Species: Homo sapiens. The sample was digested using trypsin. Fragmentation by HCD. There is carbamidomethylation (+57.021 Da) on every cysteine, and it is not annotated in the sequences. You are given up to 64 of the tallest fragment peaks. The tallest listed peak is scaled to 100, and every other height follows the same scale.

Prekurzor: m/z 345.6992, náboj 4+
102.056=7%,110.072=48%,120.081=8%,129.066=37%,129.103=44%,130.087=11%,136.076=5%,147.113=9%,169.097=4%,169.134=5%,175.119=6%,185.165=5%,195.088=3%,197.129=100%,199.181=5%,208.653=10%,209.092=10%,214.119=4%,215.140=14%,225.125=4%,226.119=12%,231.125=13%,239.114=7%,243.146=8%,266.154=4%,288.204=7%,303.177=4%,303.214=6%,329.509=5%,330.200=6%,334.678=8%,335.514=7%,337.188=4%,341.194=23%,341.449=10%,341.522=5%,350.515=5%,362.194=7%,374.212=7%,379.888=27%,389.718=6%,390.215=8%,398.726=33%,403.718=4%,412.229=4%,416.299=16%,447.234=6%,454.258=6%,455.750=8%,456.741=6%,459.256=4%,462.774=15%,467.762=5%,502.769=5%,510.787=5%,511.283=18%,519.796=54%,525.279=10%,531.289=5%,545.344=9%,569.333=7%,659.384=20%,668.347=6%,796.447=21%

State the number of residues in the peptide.
Its length is 11 residues.

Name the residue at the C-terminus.
K = lysine.

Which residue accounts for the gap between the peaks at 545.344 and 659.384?
Spacing 114.040 -> asparagine (N), residue mass 114.043.

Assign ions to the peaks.
y(1): 147.113
y(2): 303.214
y(3): 416.299
y(3)++: 208.653
y(4): 545.344
y(5): 659.384
y(5)++: 330.200
y(6): 796.447
y(6)++: 398.726
y(6)+++: 266.154
y(7)++: 462.774
y(8)++: 519.796
y(9)++: 569.333
y(9)+++: 379.888
y(1)-H2O: 129.103
y(1)-NH3: 130.087
y(6)-H2O++: 389.718
y(6)-NH3++: 390.215
y(7)-NH3++: 454.258
y(8)-H2O++: 510.787
y(8)-NH3++: 511.283
b(2)-H2O: 225.125
a(1): 102.056
a(2): 215.140
prec-H2O++++: 341.194
prec-NH3++++: 341.449
int. VN: 214.119
int. NK: 243.146
H immonium: 110.072

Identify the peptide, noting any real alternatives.
EIVNKHNELRK
Assignment confidence: 0.99

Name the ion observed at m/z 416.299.
m/z: 416.299 | Ion: y(3) | Description: the last 3 residues (LRK), charge 1+

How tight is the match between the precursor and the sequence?
Since the calculated m/z is 345.6993, the error works out to -0.3 ppm.

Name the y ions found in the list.
y1, y2, y3, y4, y5, y6, y7, y8 and y9.